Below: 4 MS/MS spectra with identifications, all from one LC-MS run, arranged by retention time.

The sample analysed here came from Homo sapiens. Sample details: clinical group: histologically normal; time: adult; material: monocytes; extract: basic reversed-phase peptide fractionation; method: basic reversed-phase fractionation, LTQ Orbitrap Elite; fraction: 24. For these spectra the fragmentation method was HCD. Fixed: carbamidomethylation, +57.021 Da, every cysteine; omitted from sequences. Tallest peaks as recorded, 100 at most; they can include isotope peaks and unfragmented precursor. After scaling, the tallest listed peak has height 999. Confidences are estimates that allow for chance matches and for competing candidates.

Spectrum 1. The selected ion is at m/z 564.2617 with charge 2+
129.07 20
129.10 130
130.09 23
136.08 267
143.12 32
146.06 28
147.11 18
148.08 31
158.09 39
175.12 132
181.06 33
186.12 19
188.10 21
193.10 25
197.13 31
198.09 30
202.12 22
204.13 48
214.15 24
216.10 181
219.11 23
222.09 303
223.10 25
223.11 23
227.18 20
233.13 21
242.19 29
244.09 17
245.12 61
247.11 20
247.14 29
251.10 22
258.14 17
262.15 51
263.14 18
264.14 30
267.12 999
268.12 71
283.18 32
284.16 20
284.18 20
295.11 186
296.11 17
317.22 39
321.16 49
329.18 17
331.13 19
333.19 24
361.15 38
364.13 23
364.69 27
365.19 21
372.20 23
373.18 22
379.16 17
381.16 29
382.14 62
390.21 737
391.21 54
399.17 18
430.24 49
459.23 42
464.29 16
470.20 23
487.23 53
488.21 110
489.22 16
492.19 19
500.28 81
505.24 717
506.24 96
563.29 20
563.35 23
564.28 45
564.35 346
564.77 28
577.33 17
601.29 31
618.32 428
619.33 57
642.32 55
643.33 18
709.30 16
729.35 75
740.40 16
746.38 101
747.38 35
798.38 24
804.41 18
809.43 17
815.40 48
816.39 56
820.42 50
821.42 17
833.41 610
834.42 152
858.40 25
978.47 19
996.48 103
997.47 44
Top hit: MYSQIN[Deamidated]GASR
ID confidence: 99%
Cleavages seen: 9 of 9
Neutral mass: 1126.509 Da
Peak assignments: 129.07: int GA | 136.08: immonium Y | 158.09: y1-NH3 | 175.12: y1 | 188.10: int SQ-CO | 198.09: int SQ-H2O | 216.10: int SQ | 223.11: int YS-CO | 244.09: int N[Deamidated]GA | 245.12: y2-NH3 | 251.10: int YS | 262.15: y2 | 267.12: a2 | 268.12: a2 13C | 295.11: b2 | 296.11: b2 13C | 329.18: int SQI | 331.13: int N[Deamidated]GAS | 333.19: y3 | 361.15: int YSQ-H2O | 364.13: b3-H2O | 364.69: y7-H2O++ | 365.19: y7-H2O++ 13C | 372.20: y4-H2O | 373.18: y4-NH3 | 379.16: int YSQ | 382.14: b3 | 390.21: y4 | 391.21: y4 13C | 487.23: y5-H2O | 488.21: y5-NH3 | 489.22: y5-NH3 13C | 492.19: b4-H2O | 505.24: y5 | 506.24: y5 13C | 601.29: y6-NH3 | 618.32: y6 | 619.33: y6 13C | 729.35: y7-NH3 | 746.38: y7 | 747.38: y7 13C | 815.40: y8-H2O | 816.39: y8-NH3 | 833.41: y8 | 834.42: y8 13C | 978.47: y9-H2O | 996.48: y9 | 997.47: y9 13C

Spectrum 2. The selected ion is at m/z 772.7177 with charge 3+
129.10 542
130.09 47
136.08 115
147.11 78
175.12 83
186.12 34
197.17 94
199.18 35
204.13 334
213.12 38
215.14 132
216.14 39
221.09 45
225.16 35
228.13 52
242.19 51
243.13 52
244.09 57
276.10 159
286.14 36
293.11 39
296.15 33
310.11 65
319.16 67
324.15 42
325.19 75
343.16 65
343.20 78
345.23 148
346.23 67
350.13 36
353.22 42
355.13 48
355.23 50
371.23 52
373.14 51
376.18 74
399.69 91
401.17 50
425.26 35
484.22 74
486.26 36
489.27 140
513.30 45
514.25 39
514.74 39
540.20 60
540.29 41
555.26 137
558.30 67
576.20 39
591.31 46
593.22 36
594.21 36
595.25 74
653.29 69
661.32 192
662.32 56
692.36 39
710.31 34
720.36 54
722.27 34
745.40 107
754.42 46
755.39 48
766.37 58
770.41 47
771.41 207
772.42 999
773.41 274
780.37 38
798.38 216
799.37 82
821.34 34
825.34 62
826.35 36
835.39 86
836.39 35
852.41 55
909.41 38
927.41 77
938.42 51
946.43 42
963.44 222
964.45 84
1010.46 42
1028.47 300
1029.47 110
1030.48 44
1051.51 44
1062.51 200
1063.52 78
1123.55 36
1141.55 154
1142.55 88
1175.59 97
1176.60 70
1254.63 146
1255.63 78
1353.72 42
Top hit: KIEGYEDQVLITEHGDLGN[Deamidated]GK
ID confidence: 99%
Cleavages seen: 17 of 20
Neutral mass: 2315.131 Da
Peak assignments: 129.10: y1-H2O | 130.09: y1-NH3 | 136.08: immonium Y | 147.11: y1 | 186.12: y2-H2O | 204.13: y2 | 215.14: int IT | 216.14: int IT 13C | 221.09: int GY | 225.16: b2-NH3 | 228.13: int QV | 242.19: b2 | 243.13: int IE | 244.09: int DQ | 286.14: int GDL | 293.11: int YE | 310.11: int HGD | 319.16: y3 | 343.16: int DQV | 350.13: int EGY | 353.22: b3-H2O | 355.13: int EDQ-H2O | 371.23: b3 | 373.14: int EDQ | 376.18: y4 | 399.69: y8++ | 401.17: int DLGN[Deamidated] | 489.27: y5 | 514.74: y10++ | 591.31: b5 | 661.32: y7 | 662.32: y7 13C | 692.36: a6 | 720.36: b6 | 780.37: y8-H2O | 798.38: y8 | 799.37: y8 13C | 835.39: b7 | 836.39: b7 13C | 909.41: y9-H2O | 927.41: y9 | 963.44: b8 | 964.45: b8 13C | 1028.47: y10 | 1029.47: y10 13C | 1030.48: y10 13C2 | 1062.51: b9 | 1063.52: b9 13C | 1141.55: y11 | 1142.55: y11 13C | 1175.59: b10 | 1176.60: b10 13C | 1254.63: y12 | 1255.63: y12 13C

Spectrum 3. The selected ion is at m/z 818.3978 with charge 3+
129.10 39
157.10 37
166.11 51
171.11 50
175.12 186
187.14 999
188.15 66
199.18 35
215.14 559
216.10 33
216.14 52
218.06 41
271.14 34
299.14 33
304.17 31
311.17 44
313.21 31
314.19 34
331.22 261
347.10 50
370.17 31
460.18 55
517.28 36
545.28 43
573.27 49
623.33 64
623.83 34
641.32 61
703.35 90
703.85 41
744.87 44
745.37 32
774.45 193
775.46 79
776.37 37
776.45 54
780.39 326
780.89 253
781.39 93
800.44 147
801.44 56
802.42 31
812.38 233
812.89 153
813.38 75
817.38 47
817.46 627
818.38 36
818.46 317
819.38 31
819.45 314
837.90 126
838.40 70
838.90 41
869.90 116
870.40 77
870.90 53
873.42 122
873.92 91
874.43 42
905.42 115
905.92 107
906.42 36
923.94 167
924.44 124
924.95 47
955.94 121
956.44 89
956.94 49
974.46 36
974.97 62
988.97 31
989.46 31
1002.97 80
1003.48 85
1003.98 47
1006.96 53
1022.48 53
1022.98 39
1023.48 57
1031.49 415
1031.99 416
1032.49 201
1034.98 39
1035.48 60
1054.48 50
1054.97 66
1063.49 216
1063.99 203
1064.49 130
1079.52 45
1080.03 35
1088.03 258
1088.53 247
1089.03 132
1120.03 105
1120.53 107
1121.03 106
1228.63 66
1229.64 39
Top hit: TLLGGTTADAM[Oxidation]CPILEFEADRR
ID confidence: 99%
Cleavages seen: 12 of 21
Neutral mass: 2452.172 Da
Peak assignments: 166.11: y2++ | 171.11: int LG | 175.12: y1 | 187.14: a2 | 188.15: a2 13C | 215.14: b2 | 216.10: int GGT | 216.14: b2 13C | 313.21: y2-H2O | 314.19: y2-NH3 | 331.22: y2 | 517.28: y4 | 623.33: y10++ | 623.83: y10++ 13C | 703.35: y11++ | 703.85: y11++ 13C | 776.37: y6-NH3 | 780.39: y13-CH4SO++ | 780.89: y13-CH4SO++ 13C | 781.39: y13-CH4SO++ 13C2 | 812.38: y13++ | 812.89: y13++ 13C | 813.38: y13++ 13C2 | 837.90: y14-CH4SO++ | 838.40: y14-CH4SO++ 13C | 838.90: y14-CH4SO++ 13C2 | 869.90: y14++ | 870.40: y14++ 13C | 870.90: y14++ 13C2 | 873.42: y15-CH4SO++ | 873.92: y15-CH4SO++ 13C | 874.43: y15-CH4SO++ 13C2 | 905.42: y15++ | 905.92: y15++ 13C | 906.42: y15++ 13C2 | 923.94: y16-CH4SO++ | 924.44: y16-CH4SO++ 13C | 924.95: y16-CH4SO++ 13C2 | 955.94: y16++ | 956.44: y16++ 13C | 956.94: y16++ 13C2 | 1002.97: y18-CH4SO++ | 1003.48: y18-CH4SO++ 13C | 1003.98: y18-CH4SO++ 13C2 | 1031.49: y19-CH4SO++ | 1031.99: y19-CH4SO++ 13C | 1032.49: y19-CH4SO++ 13C2 | 1034.98: y18++ | 1035.48: y18++ 13C | 1054.48: y19-H2O++ | 1054.97: y19-H2O++ 13C | 1063.49: y19++ | 1063.99: y19++ 13C | 1064.49: y19++ 13C2 | 1088.03: y20-CH4SO++ | 1088.53: y20-CH4SO++ 13C | 1089.03: y20-CH4SO++ 13C2 | 1120.03: y20++ | 1120.53: y20++ 13C | 1121.03: y20++ 13C2 | 1228.63: y10-NH3 | 1229.64: y10-NH3 13C

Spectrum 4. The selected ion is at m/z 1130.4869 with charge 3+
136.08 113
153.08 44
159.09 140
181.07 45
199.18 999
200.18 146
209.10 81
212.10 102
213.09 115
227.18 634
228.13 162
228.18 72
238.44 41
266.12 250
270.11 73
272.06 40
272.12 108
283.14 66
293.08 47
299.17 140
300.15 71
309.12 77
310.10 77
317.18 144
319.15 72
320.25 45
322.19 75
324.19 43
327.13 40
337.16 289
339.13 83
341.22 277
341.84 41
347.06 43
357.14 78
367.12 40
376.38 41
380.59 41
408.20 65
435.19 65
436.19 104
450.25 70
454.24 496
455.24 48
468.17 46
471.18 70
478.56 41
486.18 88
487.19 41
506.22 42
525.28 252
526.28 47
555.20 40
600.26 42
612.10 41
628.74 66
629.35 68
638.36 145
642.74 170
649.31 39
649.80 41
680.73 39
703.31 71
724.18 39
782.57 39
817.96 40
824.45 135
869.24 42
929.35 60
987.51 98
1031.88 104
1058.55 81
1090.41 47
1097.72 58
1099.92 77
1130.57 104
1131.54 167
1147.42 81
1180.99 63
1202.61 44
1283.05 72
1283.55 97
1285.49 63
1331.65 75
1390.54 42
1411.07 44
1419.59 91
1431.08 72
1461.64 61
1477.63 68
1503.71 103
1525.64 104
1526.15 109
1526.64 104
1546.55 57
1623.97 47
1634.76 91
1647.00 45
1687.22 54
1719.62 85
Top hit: LINPDGSESGCGGWGHMMGDEGSAYWIAHQAV
ID confidence: 90%
Cleavages seen: 13 of 31
Neutral mass: 3388.439 Da
Peak assignments: 136.08: immonium Y | 159.09: immonium W | 199.18: a2 | 200.18: a2 13C | 209.10: int AH | 212.10: int NP | 213.09: int PD | 227.18: b2 | 228.13: int IN | 228.18: b2 13C | 266.12: int HQ | 270.11: int PDG | 299.17: y3-H2O | 300.15: y3-NH3 | 317.18: y3 | 322.19: int IAH | 324.19: b3-NH3 | 327.13: int NPD | 337.16: int AHQ | 341.22: b3 | 357.14: int PDGS | 408.20: int AHQA | 450.25: int IAHQ | 454.24: y4 | 455.24: y4 13C | 486.18: int PDGSE | 487.19: int PDGSE 13C | 525.28: y5 | 526.28: y5 13C | 638.36: y6 | 824.45: y7 | 987.51: y8 | 1058.55: y9 | 1202.61: y11 | 1331.65: y12 | 1503.71: y14 | 1634.76: y15